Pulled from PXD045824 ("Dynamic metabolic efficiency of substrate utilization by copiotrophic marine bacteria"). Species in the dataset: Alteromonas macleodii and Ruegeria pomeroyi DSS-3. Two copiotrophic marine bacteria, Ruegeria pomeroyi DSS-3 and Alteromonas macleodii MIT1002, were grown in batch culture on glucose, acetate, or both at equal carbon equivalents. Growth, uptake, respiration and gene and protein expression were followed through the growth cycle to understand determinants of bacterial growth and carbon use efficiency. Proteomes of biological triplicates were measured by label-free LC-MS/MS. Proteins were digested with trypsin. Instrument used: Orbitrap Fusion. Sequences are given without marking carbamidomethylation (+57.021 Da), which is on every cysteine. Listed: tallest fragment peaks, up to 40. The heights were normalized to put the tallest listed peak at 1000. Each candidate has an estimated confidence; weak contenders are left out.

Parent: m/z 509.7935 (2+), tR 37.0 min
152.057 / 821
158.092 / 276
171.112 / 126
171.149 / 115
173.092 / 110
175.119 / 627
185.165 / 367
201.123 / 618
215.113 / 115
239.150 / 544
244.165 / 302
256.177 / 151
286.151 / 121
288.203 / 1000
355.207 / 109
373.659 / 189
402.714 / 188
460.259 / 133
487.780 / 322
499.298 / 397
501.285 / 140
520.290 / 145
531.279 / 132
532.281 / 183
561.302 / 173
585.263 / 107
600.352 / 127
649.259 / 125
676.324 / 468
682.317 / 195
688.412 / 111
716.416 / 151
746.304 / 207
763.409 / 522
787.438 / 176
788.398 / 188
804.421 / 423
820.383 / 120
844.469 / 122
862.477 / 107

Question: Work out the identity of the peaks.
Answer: y1 +R at 175.119, y5 at 499.298, y6 +T at 600.352, y7 +Y at 763.409, y8^2+ +R at 460.259, b2 +VR at 256.177, b4 +YT at 520.290, b6 +PV at 716.416, b7 +A at 787.438, b8 +G at 844.469, y1-17 at 158.092, y2-17 at 215.113, y3-17 at 286.151, b2-17 at 239.150, a6 at 688.412, p-17^2+ at 501.285

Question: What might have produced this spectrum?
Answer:
* VRYTPVAGR [99%]

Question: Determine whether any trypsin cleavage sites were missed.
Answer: Missed cleavages: 1; C-terminal to R2.

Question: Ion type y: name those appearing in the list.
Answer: y1, y5, y6, y7 and y8.